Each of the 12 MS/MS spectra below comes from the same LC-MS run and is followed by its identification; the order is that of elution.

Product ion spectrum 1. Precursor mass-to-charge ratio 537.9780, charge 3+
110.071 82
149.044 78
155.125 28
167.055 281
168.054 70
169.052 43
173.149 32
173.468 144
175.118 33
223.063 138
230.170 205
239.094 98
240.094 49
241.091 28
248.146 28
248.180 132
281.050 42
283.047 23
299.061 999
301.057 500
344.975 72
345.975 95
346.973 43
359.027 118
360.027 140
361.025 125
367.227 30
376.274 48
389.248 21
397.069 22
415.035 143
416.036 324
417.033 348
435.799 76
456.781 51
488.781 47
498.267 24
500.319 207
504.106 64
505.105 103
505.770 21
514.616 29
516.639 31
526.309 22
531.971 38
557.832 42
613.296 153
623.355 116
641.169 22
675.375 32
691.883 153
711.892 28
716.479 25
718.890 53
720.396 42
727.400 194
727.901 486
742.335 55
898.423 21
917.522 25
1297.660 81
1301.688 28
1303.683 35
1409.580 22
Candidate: (tmt)-HMDEHK(tmt)K(tmt)
Estimated probability: 90%
Mods: a TMT 6/10/11-plex tag on the N-terminus, a TMT 6/10/11-plex tag on K6 and a TMT 6/10/11-plex tag on K7
Molecular formula: C62[13C]12H121N16[15N]3O18S
Calculated mass: 1610.9171 Da
Mass error: -3.1 ppm
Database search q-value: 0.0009
Fragment annotation:
110.071 82 immonium H
149.044 78 none
155.125 28 none
167.055 281 none
168.054 70 none
169.052 43 none
173.149 32 none
173.468 144 none
175.118 33 none
223.063 138 none
230.170 205 cleaved tag
239.094 98 none
240.094 49 none
241.091 28 none
248.146 28 none
248.180 132 none
281.050 42 none
283.047 23 none
299.061 999 none
301.057 500 none
344.975 72 none
345.975 95 none
346.973 43 none
359.027 118 none
360.027 140 none
361.025 125 none
367.227 30 b1
376.274 48 y1
389.248 21 none
397.069 22 none
415.035 143 none
416.036 324 none
417.033 348 none
435.799 76 y3^2+
456.781 51 none
488.781 47 none
498.267 24 b2
500.319 207 y4^2+
504.106 64 none
505.105 103 none
505.770 21 none
514.616 29 none
516.639 31 none
526.309 22 none
531.971 38 p-H2O^3+
557.832 42 y5^2+
613.296 153 b3
623.355 116 y6^2+
641.169 22 none
675.375 32 none
691.883 153 none
711.892 28 none
716.479 25 none
718.890 53 none
720.396 42 none
727.400 194 none
727.901 486 none
742.335 55 b4
898.423 21 none
917.522 25 none
1297.660 81 none
1301.688 28 none
1303.683 35 none
1409.580 22 none

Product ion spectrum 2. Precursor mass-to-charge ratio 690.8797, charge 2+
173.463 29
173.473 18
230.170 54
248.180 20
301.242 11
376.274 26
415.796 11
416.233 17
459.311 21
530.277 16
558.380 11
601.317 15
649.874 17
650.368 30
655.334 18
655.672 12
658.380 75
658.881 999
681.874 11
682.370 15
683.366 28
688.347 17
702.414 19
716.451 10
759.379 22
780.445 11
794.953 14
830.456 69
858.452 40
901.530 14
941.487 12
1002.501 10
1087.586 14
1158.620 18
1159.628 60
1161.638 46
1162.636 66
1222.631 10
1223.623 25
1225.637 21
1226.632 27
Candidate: (tmt)-GENASAVM(ox)K(tmt)
Estimated probability: 90%
Mods: a TMT 6/10/11-plex tag on the N-terminus, oxidation on M8 and a TMT 6/10/11-plex tag on K9
Molecular formula: C52[13C]8H103N13[15N]2O19S
Calculated mass: 1379.7484 Da
Mass error: -2.6 ppm
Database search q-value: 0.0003
Fragment annotation:
173.463 29 none
173.473 18 none
230.170 54 cleaved tag
248.180 20 none
301.242 11 none
376.274 26 y1
415.796 11 none
416.233 17 b2
459.311 21 y2-CH4SO
530.277 16 b3
558.380 11 y3-CH4SO
601.317 15 b4
649.874 17 none
650.368 30 none
655.334 18 none
655.672 12 none
658.380 75 none
658.881 999 p-CH4SO^2+
681.874 11 p-H2O^2+
682.370 15 p-NH3^2+
683.366 28 none
688.347 17 b5
702.414 19 none
716.451 10 y5-CH4SO
759.379 22 b6
780.445 11 y5
794.953 14 none
830.456 69 a7
858.452 40 b7
901.530 14 y7-CH4SO
941.487 12 b8-CH4SO
1002.501 10 none
1087.586 14 none
1158.620 18 none
1159.628 60 none
1161.638 46 none
1162.636 66 none
1222.631 10 none
1223.623 25 none
1225.637 21 none
1226.632 27 none

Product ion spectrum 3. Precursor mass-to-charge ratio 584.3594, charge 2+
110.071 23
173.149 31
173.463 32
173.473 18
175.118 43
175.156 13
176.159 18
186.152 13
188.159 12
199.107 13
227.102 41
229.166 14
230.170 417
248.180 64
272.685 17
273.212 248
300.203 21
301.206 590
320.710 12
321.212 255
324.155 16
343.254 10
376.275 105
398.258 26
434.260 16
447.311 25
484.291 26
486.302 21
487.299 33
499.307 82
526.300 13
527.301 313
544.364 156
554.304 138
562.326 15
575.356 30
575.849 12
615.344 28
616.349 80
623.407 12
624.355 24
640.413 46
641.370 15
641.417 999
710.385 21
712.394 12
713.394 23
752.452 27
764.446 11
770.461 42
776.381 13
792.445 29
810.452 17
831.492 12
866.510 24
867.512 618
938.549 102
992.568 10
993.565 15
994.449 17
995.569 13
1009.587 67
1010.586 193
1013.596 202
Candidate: (tmt)-APEPPAK(tmt)
Estimated probability: 99%
Mods: a TMT 6/10/11-plex tag on the N-terminus and a TMT 6/10/11-plex tag on K7
Molecular formula: C48[13C]8H92N10[15N]2O14
Calculated mass: 1166.7065 Da
Mass error: -1.9 ppm
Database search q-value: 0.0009
Fragment annotation:
110.071 23 none
173.149 31 none
173.463 32 none
173.473 18 none
175.118 43 none
175.156 13 none
176.159 18 none
186.152 13 none
188.159 12 none
199.107 13 internal-PE-CO
227.102 41 internal-PE
229.166 14 none
230.170 417 cleaved tag
248.180 64 none
272.685 17 none
273.212 248 a1
300.203 21 none
301.206 590 b1
320.710 12 none
321.212 255 y4^2+
324.155 16 internal-PEP
343.254 10 none
376.275 105 y1
398.258 26 b2
434.260 16 y6^2+
447.311 25 y2
484.291 26 none
486.302 21 none
487.299 33 none
499.307 82 a3
526.300 13 none
527.301 313 b3
544.364 156 y3
554.304 138 none
562.326 15 none
575.356 30 p-H2O^2+
575.849 12 p-NH3^2+
615.344 28 none
616.349 80 none
623.407 12 y4-H2O
624.355 24 b4
640.413 46 none
641.370 15 none
641.417 999 y4
710.385 21 none
712.394 12 none
713.394 23 none
752.452 27 y5-H2O
764.446 11 a6
770.461 42 y5
776.381 13 none
792.445 29 b6
810.452 17 none
831.492 12 none
866.510 24 none
867.512 618 y6
938.549 102 none
992.568 10 none
993.565 15 none
994.449 17 none
995.569 13 none
1009.587 67 none
1010.586 193 none
1013.596 202 none

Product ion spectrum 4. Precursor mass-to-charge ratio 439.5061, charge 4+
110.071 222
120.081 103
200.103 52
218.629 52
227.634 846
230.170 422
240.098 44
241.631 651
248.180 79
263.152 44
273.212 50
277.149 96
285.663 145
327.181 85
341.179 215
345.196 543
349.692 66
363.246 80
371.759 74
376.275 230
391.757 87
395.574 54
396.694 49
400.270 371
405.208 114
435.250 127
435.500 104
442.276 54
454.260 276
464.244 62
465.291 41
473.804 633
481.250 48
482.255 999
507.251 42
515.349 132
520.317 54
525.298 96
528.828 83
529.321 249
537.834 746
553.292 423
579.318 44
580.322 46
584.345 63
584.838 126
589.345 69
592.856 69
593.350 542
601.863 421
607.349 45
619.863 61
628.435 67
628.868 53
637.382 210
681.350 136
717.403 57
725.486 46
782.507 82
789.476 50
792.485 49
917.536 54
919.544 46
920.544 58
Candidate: (tmt)-DHAQQFGPLRK(tmt)
Estimated probability: 99%
Mods: a TMT 6/10/11-plex tag on the N-terminus and a TMT 6/10/11-plex tag on K11
Molecular formula: C73[13C]8H129N21[15N]2O20
Calculated mass: 1753.9993 Da
Mass error: -2.3 ppm
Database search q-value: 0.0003
Fragment annotation:
110.071 222 immonium H
120.081 103 immonium F
200.103 52 internal-AQ
218.629 52 none
227.634 846 none
230.170 422 cleaved tag
240.098 44 none
241.631 651 b2^2+
248.180 79 none
263.152 44 none
273.212 50 none
277.149 96 b3^2+
285.663 145 none
327.181 85 none
341.179 215 b4^2+
345.196 543 b1
349.692 66 none
363.246 80 y4-NH3^2+
371.759 74 y4^2+
376.275 230 y1
391.757 87 y5-NH3^2+
395.574 54 none
396.694 49 b5-NH3^2+
400.270 371 y5^2+
405.208 114 b5^2+
435.250 127 p-NH3^4+
435.500 104 p-NH3^4+ isotope
442.276 54 none
454.260 276 a2
464.244 62 b2-H2O
465.291 41 y6-NH3^2+
473.804 633 y6^2+
481.250 48 none
482.255 999 b2
507.251 42 b7^2+
515.349 132 y2-NH3
520.317 54 none
525.298 96 a3
528.828 83 none
529.321 249 y7-NH3^2+
537.834 746 y7^2+
553.292 423 b3
579.318 44 none
580.322 46 none
584.345 63 none
584.838 126 none
589.345 69 none
592.856 69 none
593.350 542 y8-NH3^2+
601.863 421 y8^2+
607.349 45 none
619.863 61 none
628.435 67 y3-NH3
628.868 53 y9-NH3^2+
637.382 210 y9^2+
681.350 136 b4
717.403 57 none
725.486 46 y4-NH3
782.507 82 y5-NH3
789.476 50 none
792.485 49 none
917.536 54 none
919.544 46 none
920.544 58 none

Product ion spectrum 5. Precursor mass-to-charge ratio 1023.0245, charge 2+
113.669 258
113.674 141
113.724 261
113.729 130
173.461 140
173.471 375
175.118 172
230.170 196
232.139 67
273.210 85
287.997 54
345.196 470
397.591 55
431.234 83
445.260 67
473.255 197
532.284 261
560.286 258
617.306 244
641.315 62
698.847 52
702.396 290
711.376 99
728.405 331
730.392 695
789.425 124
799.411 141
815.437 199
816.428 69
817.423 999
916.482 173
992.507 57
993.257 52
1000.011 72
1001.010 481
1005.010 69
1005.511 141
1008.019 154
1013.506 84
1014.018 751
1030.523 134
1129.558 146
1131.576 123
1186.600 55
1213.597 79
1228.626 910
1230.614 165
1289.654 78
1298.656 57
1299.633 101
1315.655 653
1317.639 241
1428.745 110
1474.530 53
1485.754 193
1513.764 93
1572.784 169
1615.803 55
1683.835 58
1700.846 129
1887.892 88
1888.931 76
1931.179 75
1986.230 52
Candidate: (tmt)-DQSGLSPTNTSPVTAQGR
Estimated probability: 99%
Mods: a TMT 6/10/11-plex tag on the N-terminus
Molecular formula: C81[13C]4H142N25[15N]O32
Calculated mass: 2044.0388 Da
Mass error: -2.1 ppm
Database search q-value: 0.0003
Fragment annotation:
113.669 258 none
113.674 141 none
113.724 261 none
113.729 130 none
173.461 140 none
173.471 375 none
175.118 172 y1
230.170 196 cleaved tag
232.139 67 y2
273.210 85 none
287.997 54 none
345.196 470 b1
397.591 55 none
431.234 83 y4
445.260 67 a2
473.255 197 b2
532.284 261 y5
560.286 258 b3
617.306 244 b4
641.315 62 none
698.847 52 none
702.396 290 a5
711.376 99 y7-NH3
728.405 331 y7
730.392 695 b5
789.425 124 a6
799.411 141 b6-H2O
815.437 199 y8
816.428 69 none
817.423 999 b6
916.482 173 y9
992.507 57 none
993.257 52 none
1000.011 72 none
1001.010 481 none
1005.010 69 none
1005.511 141 none
1008.019 154 none
1013.506 84 y10-NH3
1014.018 751 p-H2O^2+
1030.523 134 y10
1129.558 146 b9
1131.576 123 y11
1186.600 55 none
1213.597 79 b10-NH3
1228.626 910 y12
1230.614 165 b10
1289.654 78 a11
1298.656 57 none
1299.633 101 b11-H2O
1315.655 653 y13
1317.639 241 b11
1428.745 110 y14
1474.530 53 none
1485.754 193 y15
1513.764 93 b13
1572.784 169 y16
1615.803 55 none
1683.835 58 y17-NH3
1700.846 129 y17
1887.892 88 none
1888.931 76 none
1931.179 75 none
1986.230 52 none

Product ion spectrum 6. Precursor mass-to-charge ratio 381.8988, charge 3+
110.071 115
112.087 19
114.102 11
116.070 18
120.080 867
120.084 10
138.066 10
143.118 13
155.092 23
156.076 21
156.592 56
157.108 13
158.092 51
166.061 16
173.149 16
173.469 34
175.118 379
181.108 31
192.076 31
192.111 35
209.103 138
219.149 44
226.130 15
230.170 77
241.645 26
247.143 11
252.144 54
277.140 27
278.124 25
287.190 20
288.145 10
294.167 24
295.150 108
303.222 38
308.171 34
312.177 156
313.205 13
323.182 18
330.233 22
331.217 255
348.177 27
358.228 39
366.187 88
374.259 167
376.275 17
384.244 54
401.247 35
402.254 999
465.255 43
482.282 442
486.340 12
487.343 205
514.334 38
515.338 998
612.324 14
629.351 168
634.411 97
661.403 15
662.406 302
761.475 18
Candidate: (tmt)-TALFVAHR
Estimated probability: 99%
Mods: a TMT 6/10/11-plex tag on the N-terminus
Molecular formula: C50[13C]4H87N14[15N]O12
Calculated mass: 1142.6763 Da
Mass error: -1.5 ppm
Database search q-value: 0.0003
Fragment annotation:
110.071 115 immonium H
112.087 19 immonium R-NH3
114.102 11 none
116.070 18 none
120.080 867 immonium F
120.084 10 none
138.066 10 none
143.118 13 none
155.092 23 none
156.076 21 none
156.592 56 y2^2+
157.108 13 y1-H2O
158.092 51 y1-NH3
166.061 16 none
173.149 16 none
173.469 34 none
175.118 379 y1
181.108 31 internal-AH-CO
192.076 31 none
192.111 35 y3^2+
209.103 138 internal-AH
219.149 44 internal-FV-CO
226.130 15 none
230.170 77 cleaved tag
241.645 26 y4^2+
247.143 11 internal-FV
252.144 54 none
277.140 27 none
278.124 25 none
287.190 20 none
288.145 10 none
294.167 24 y2-H2O
295.150 108 y2-NH3
303.222 38 a1
308.171 34 internal-VAH
312.177 156 y2
313.205 13 none
323.182 18 none
330.233 22 none
331.217 255 b1
348.177 27 none
358.228 39 none
366.187 88 y3-NH3
374.259 167 a2
376.275 17 none
384.244 54 b2-H2O
401.247 35 none
402.254 999 b2
465.255 43 y4-NH3
482.282 442 y4
486.340 12 none
487.343 205 a3
514.334 38 none
515.338 998 b3
612.324 14 y5-NH3
629.351 168 y5
634.411 97 a4
661.403 15 none
662.406 302 b4
761.475 18 b5

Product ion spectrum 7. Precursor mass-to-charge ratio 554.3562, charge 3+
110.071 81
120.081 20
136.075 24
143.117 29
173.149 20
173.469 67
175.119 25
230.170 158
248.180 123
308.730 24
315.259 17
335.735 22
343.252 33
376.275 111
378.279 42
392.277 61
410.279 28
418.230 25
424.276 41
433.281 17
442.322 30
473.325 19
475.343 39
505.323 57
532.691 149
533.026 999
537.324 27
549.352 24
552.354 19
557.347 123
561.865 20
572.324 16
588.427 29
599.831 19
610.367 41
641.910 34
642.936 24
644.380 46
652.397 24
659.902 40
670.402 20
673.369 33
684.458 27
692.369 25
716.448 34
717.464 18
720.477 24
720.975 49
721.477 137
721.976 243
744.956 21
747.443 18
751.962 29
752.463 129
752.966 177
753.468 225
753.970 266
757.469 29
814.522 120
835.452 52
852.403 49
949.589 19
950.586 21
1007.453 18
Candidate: (tmt)-M(ox)K(tmt)IPEIVK(tmt)
Estimated probability: 90%
Mods: a TMT 6/10/11-plex tag on the N-terminus, oxidation on M1, a TMT 6/10/11-plex tag on K2 and a TMT 6/10/11-plex tag on K8
Molecular formula: C68[13C]12H140N13[15N]3O18S
Calculated mass: 1660.0566 Da
Mass error: -5.9 ppm
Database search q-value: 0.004
Fragment annotation:
110.071 81 none
120.081 20 none
136.075 24 none
143.117 29 none
173.149 20 none
173.469 67 none
175.119 25 none
230.170 158 cleaved tag
248.180 123 none
308.730 24 none
315.259 17 none
335.735 22 none
343.252 33 none
376.275 111 y1
378.279 42 none
392.277 61 none
410.279 28 none
418.230 25 none
424.276 41 b3^2+
433.281 17 none
442.322 30 none
473.325 19 none
475.343 39 y2
505.323 57 none
532.691 149 none
533.026 999 p-CH4SO^3+
537.324 27 b5^2+
549.352 24 none
552.354 19 none
557.347 123 none
561.865 20 none
572.324 16 none
588.427 29 y3
599.831 19 none
610.367 41 none
641.910 34 none
642.936 24 y7^2+
644.380 46 none
652.397 24 none
659.902 40 none
670.402 20 none
673.369 33 none
684.458 27 none
692.369 25 none
716.448 34 b2-H2O
717.464 18 y4
720.477 24 none
720.975 49 none
721.477 137 none
721.976 243 none
744.956 21 none
747.443 18 none
751.962 29 none
752.463 129 none
752.966 177 none
753.468 225 none
753.970 266 none
757.469 29 none
814.522 120 y5
835.452 52 none
852.403 49 none
949.589 19 none
950.586 21 none
1007.453 18 none

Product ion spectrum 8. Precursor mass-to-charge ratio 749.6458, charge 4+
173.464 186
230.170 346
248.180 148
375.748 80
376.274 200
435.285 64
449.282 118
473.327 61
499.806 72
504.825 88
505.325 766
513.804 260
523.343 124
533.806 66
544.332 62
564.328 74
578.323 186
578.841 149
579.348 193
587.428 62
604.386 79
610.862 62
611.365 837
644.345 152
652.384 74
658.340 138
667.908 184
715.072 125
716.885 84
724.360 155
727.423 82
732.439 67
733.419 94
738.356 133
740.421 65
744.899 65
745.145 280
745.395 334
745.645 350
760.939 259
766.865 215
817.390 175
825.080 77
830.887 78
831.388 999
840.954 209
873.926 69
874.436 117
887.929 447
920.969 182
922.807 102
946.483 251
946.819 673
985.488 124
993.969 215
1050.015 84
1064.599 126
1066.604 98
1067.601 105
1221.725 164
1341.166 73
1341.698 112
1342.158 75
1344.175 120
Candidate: (tmt)-K(tmt)YFEEC(cam)C(cam)GEIPDK(tmt)EFK(tmt)
Estimated probability: 99%
Mods: a TMT 6/10/11-plex tag on the N-terminus, a TMT 6/10/11-plex tag on K1, carbamidomethylation on C6, carbamidomethylation on C7, a TMT 6/10/11-plex tag on K13 and a TMT 6/10/11-plex tag on K16
Molecular formula: C124[13C]16H215N25[15N]4O38S2
Calculated mass: 2994.5642 Da
Mass error: -3.4 ppm
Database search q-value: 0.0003
Fragment annotation:
173.464 186 none
230.170 346 cleaved tag
248.180 148 none
375.748 80 b2^2+
376.274 200 y1
435.285 64 none
449.282 118 b3^2+
473.327 61 none
499.806 72 none
504.825 88 none
505.325 766 y4^2+
513.804 260 b4^2+
523.343 124 y2
533.806 66 none
544.332 62 none
564.328 74 none
578.323 186 b5^2+
578.841 149 none
579.348 193 none
587.428 62 b1
604.386 79 none
610.862 62 none
611.365 837 y6^2+
644.345 152 none
652.384 74 y3
658.340 138 b6^2+
667.908 184 y7^2+
715.072 125 none
716.885 84 none
724.360 155 none
727.423 82 none
732.439 67 none
733.419 94 none
738.356 133 b7^2+
740.421 65 none
744.899 65 none
745.145 280 p-H2O^4+
745.395 334 p-NH3^4+
745.645 350 p-NH3^4+ isotope
760.939 259 y9^2+
766.865 215 b8^2+
817.390 175 none
825.080 77 b14^3+
830.887 78 none
831.388 999 b9^2+
840.954 209 y10^2+
873.926 69 none
874.436 117 none
887.929 447 b10^2+
920.969 182 y11^2+
922.807 102 none
946.483 251 none
946.819 673 none
985.488 124 y12^2+
993.969 215 b12^2+
1050.015 84 y13^2+
1064.599 126 none
1066.604 98 none
1067.601 105 none
1221.725 164 y6
1341.166 73 none
1341.698 112 none
1342.158 75 none
1344.175 120 none

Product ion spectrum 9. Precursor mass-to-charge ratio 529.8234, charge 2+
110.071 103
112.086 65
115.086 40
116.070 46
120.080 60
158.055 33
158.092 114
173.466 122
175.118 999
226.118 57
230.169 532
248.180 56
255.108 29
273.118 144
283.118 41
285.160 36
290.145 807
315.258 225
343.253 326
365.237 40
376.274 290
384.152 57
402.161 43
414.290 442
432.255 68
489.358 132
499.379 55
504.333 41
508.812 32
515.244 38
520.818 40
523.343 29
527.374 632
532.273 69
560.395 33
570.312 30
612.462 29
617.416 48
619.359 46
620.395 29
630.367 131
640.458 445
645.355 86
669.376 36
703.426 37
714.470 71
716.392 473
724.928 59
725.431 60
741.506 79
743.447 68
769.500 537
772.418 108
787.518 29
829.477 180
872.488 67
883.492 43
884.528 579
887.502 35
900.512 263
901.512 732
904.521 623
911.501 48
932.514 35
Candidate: (tmt)-IAILEDR
Estimated probability: 99%
Mods: a TMT 6/10/11-plex tag on the N-terminus
Molecular formula: C44[13C]4H84N11[15N]O14
Calculated mass: 1057.6334 Da
Mass error: -1.1 ppm
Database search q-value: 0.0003
Fragment annotation:
110.071 103 none
112.086 65 immonium R-NH3
115.086 40 none
116.070 46 none
120.080 60 none
158.055 33 none
158.092 114 y1-NH3
173.466 122 none
175.118 999 y1
226.118 57 none
230.169 532 cleaved tag
248.180 56 none
255.108 29 none
273.118 144 y2-NH3
283.118 41 none
285.160 36 none
290.145 807 y2
315.258 225 a1
343.253 326 b1
365.237 40 none
376.274 290 none
384.152 57 none
402.161 43 y3-NH3
414.290 442 b2
432.255 68 none
489.358 132 none
499.379 55 a3
504.333 41 none
508.812 32 none
515.244 38 y4-NH3
520.818 40 p-H2O^2+
523.343 29 none
527.374 632 b3
532.273 69 y4
560.395 33 none
570.312 30 none
612.462 29 a4
617.416 48 none
619.359 46 none
620.395 29 none
630.367 131 none
640.458 445 b4
645.355 86 y5
669.376 36 none
703.426 37 none
714.470 71 none
716.392 473 y6
724.928 59 none
725.431 60 none
741.506 79 a5
743.447 68 none
769.500 537 b5
772.418 108 none
787.518 29 none
829.477 180 none
872.488 67 none
883.492 43 none
884.528 579 b6
887.502 35 none
900.512 263 none
901.512 732 none
904.521 623 none
911.501 48 none
932.514 35 none

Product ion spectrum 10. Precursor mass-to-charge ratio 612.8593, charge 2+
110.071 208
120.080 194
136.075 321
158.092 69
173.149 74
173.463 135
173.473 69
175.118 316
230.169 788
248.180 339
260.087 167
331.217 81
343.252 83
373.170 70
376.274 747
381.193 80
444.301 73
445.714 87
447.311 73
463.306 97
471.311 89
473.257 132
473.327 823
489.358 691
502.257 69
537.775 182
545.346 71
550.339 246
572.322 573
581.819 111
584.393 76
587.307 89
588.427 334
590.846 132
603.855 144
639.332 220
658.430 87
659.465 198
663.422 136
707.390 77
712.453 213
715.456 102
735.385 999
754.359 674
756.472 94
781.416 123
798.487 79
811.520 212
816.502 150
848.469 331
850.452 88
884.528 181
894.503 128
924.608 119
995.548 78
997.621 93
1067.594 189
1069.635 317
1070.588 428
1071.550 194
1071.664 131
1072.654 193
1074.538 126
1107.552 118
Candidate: (tmt)-TLTLGTFSR
Estimated probability: 90%
Mods: a TMT 6/10/11-plex tag on the N-terminus
Molecular formula: C52[13C]4H94N13[15N]O16
Calculated mass: 1223.7077 Da
Mass error: -3.0 ppm
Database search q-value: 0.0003
Fragment annotation:
110.071 208 none
120.080 194 immonium F
136.075 321 none
158.092 69 y1-NH3
173.149 74 none
173.463 135 none
173.473 69 none
175.118 316 y1
230.169 788 cleaved tag
248.180 339 none
260.087 167 none
331.217 81 b1
343.252 83 none
373.170 70 none
376.274 747 none
381.193 80 none
444.301 73 b2
445.714 87 none
447.311 73 none
463.306 97 none
471.311 89 none
473.257 132 none
473.327 823 none
489.358 691 none
502.257 69 none
537.775 182 none
545.346 71 b3
550.339 246 none
572.322 573 none
581.819 111 none
584.393 76 none
587.307 89 none
588.427 334 none
590.846 132 none
603.855 144 p-H2O^2+
639.332 220 none
658.430 87 b4
659.465 198 none
663.422 136 none
707.390 77 none
712.453 213 none
715.456 102 b5
735.385 999 none
754.359 674 none
756.472 94 none
781.416 123 y7
798.487 79 b6-H2O
811.520 212 none
816.502 150 b6
848.469 331 none
850.452 88 none
884.528 181 none
894.503 128 y8
924.608 119 none
995.548 78 none
997.621 93 none
1067.594 189 none
1069.635 317 none
1070.588 428 none
1071.550 194 none
1071.664 131 none
1072.654 193 none
1074.538 126 none
1107.552 118 none
Apparently also in the isolation window: (tmt)-DGAVYISGDAAVIK(tmt) (3+), giving 376.274 y1, 473.257 b3, 489.358 y2, 572.322 b4, 588.427 y3, 659.465 y4, 735.385 b5, 848.469 b6, 1107.552 b9

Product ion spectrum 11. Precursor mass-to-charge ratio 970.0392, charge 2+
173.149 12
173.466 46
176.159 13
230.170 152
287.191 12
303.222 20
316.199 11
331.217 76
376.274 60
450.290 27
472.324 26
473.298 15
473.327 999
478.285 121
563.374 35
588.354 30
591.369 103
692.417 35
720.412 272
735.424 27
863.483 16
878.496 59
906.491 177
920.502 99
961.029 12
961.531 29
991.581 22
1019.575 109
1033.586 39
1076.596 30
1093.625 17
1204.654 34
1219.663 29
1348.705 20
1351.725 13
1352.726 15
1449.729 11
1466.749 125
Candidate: (tmt)-TFIEWIGQFDPK(tmt)
Estimated probability: 99%
Mods: a TMT 6/10/11-plex tag on the N-terminus and a TMT 6/10/11-plex tag on K12
Molecular formula: C88[13C]8H141N17[15N]2O23
Calculated mass: 1938.0657 Da
Mass error: -0.9 ppm
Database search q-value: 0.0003
Fragment annotation:
173.149 12 none
173.466 46 none
176.159 13 none
230.170 152 cleaved tag
287.191 12 none
303.222 20 a1
316.199 11 none
331.217 76 b1
376.274 60 y1
450.290 27 a2
472.324 26 none
473.298 15 none
473.327 999 y2
478.285 121 b2
563.374 35 a3
588.354 30 y3
591.369 103 b3
692.417 35 a4
720.412 272 b4
735.424 27 y4
863.483 16 y5
878.496 59 a5
906.491 177 b5
920.502 99 y6
961.029 12 p-H2O^2+
961.531 29 p-NH3^2+
991.581 22 a6
1019.575 109 b6
1033.586 39 y7
1076.596 30 b7
1093.625 17 none
1204.654 34 b8
1219.663 29 y8
1348.705 20 y9
1351.725 13 b9
1352.726 15 b9 isotope
1449.729 11 b10-NH3
1466.749 125 b10

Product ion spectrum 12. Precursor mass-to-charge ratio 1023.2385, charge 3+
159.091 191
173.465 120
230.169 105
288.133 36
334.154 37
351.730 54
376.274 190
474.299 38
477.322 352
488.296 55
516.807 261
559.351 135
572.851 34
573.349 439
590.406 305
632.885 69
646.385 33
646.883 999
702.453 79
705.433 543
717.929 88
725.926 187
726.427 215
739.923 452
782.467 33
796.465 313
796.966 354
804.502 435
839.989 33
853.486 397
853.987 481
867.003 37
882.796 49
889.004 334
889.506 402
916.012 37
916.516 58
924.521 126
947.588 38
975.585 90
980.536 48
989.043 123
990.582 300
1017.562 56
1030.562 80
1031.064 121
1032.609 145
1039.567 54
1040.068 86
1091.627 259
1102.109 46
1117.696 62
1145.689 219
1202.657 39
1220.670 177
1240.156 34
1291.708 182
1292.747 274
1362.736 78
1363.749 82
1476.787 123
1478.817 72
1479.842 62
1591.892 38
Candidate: (tmt)-K(tmt)DSSVGIFWLNAAETWVDITK(tmt)
Estimated probability: 99%
Mods: a TMT 6/10/11-plex tag on the N-terminus, a TMT 6/10/11-plex tag on K1 and a TMT 6/10/11-plex tag on K21
Molecular formula: C134[13C]12H226N29[15N]3O39
Calculated mass: 3066.6999 Da
Mass error: -2.0 ppm
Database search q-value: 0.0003
Fragment annotation:
159.091 191 immonium W
173.465 120 none
230.169 105 cleaved tag
288.133 36 internal-TW
334.154 37 internal-FW
351.730 54 b2^2+
376.274 190 y1
474.299 38 none
477.322 352 y2
488.296 55 b5^2+
516.807 261 b6^2+
559.351 135 none
572.851 34 none
573.349 439 b7^2+
590.406 305 y3
632.885 69 none
646.385 33 none
646.883 999 b8^2+
702.453 79 b2
705.433 543 y4
717.929 88 none
725.926 187 none
726.427 215 none
739.923 452 b9^2+
782.467 33 none
796.465 313 b10^2+
796.966 354 b10^2+ isotope
804.502 435 y5
839.989 33 none
853.486 397 b11^2+
853.987 481 b11^2+ isotope
867.003 37 none
882.796 49 none
889.004 334 b12^2+
889.506 402 b12^2+ isotope
916.012 37 b13-NH3^2+
916.516 58 b13-NH3^2+ isotope
924.521 126 b13^2+
947.588 38 a5
975.585 90 b5
980.536 48 b14-NH3^2+
989.043 123 b14^2+
990.582 300 y6
1017.562 56 p-NH3^3+
1030.562 80 b15-H2O^2+
1031.064 121 b15-NH3^2+
1032.609 145 b6
1039.567 54 b15^2+
1040.068 86 b15^2+ isotope
1091.627 259 y7
1102.109 46 none
1117.696 62 a7
1145.689 219 b7
1202.657 39 y8-H2O
1220.670 177 y8
1240.156 34 none
1291.708 182 y9
1292.747 274 b8
1362.736 78 y10
1363.749 82 y10 isotope
1476.787 123 y11
1478.817 72 none
1479.842 62 none
1591.892 38 none

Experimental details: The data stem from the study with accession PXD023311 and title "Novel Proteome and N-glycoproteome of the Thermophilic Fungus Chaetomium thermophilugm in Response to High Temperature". The sample was obtained from Thermochaetoides thermophila. Proteolytic enzyme: trypsin. MS/MS on Q Exactive Plus, fragmentation by HCD.